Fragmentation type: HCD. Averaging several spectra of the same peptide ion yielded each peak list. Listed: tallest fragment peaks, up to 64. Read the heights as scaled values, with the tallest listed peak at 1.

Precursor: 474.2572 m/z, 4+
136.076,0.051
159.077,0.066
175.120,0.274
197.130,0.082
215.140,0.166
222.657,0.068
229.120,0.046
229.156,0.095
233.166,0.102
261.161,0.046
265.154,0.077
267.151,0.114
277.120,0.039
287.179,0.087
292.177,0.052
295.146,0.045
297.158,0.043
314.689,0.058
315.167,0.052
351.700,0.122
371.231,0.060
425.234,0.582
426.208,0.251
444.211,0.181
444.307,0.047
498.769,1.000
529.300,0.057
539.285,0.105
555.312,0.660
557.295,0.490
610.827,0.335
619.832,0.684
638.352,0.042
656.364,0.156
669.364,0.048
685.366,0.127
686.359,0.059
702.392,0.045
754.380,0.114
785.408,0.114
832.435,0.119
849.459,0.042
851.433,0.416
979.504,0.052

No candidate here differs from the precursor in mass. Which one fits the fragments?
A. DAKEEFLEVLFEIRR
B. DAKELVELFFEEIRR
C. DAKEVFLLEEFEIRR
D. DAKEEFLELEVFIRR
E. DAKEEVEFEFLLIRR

B - DAKELVELFFEEIRR.

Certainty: 0.99
Matched peaks:
- a2, 159.077
- y1, 175.120
- y3++, 222.657
- VE internal, 229.120
- LF-CO internal, 233.166
- LF internal, 261.161
- FF-CO internal, 267.151
- FE internal, 277.120
- y4++, 287.179
- FF internal, 295.146
- b3-H2O, 297.158
- b3, 315.167
- y5++, 351.700
- KEL internal, 371.231
- y6++, 425.234
- b4, 444.211
- y3, 444.307
- y7++, 498.769
- a5, 529.300
- b5-H2O, 539.285
- y8++, 555.312
- b5, 557.295
- y9-H2O++, 610.827
- y9++, 619.832
- b6-H2O, 638.352
- b6, 656.364
- y10++, 669.364
- y5-NH3, 685.366
- y5-NH3 isotope, 686.359
- y5, 702.392
- b7, 785.408
- y6-NH3, 832.435
- y6, 849.459
- y7-NH3, 979.504